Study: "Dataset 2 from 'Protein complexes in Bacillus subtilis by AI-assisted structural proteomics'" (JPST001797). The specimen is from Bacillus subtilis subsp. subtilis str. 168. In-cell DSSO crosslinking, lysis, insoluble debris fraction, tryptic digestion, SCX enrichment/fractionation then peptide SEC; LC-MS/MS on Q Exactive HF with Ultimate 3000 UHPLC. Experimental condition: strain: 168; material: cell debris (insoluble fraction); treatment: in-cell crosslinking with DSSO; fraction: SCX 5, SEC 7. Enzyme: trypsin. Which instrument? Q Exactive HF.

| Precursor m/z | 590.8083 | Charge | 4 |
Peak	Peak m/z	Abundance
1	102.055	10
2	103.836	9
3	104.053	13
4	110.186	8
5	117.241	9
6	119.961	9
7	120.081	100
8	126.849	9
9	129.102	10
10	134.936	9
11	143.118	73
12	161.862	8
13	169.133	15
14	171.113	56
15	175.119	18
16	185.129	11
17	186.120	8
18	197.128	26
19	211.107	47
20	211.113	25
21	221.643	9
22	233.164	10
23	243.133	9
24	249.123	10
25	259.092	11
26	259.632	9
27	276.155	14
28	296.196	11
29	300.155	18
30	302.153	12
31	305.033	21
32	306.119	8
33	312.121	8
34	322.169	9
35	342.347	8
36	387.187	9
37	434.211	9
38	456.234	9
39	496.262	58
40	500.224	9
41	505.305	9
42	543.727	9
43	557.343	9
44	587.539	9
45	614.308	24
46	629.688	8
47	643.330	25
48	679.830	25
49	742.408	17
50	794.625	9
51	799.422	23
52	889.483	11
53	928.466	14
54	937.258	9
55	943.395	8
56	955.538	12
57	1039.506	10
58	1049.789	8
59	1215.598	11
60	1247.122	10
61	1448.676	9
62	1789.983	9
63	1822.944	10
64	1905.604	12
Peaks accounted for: y1+ = 175.119 | y4+ = 496.262 | y5+ = 643.330 | y5++ = 322.169 | y7+ = 799.422 | y8+ = 928.466 | y11++ = 614.308 | y12++ = 679.830 | b2+ = 171.113 | b3+ = 300.155 | b7+ = 742.408 | b8+ = 889.483 | y9-H2O+ = 1039.506 | a2+ = 143.118 | internal PV-CO = 169.133 | internal PV = 197.128 | internal LE = 243.133 | internal EE = 259.092 | internal PVV = 296.196 | internal LMG = 302.153 | immonium E = 102.055 | immonium M = 104.053 | immonium F = 120.081
Hits:
  GLEFPVVFLMGLEEGVFPHSR (very strong, 99%)
Mods: none
Cleavages seen: 11 of 20
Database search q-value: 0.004
Taxon: Bacillus subtilis
Measured neutral mass: 2359.204 Da
Order taken from the database: G1-L2, F4-V7, G11-E13, G15-V16, P18-S20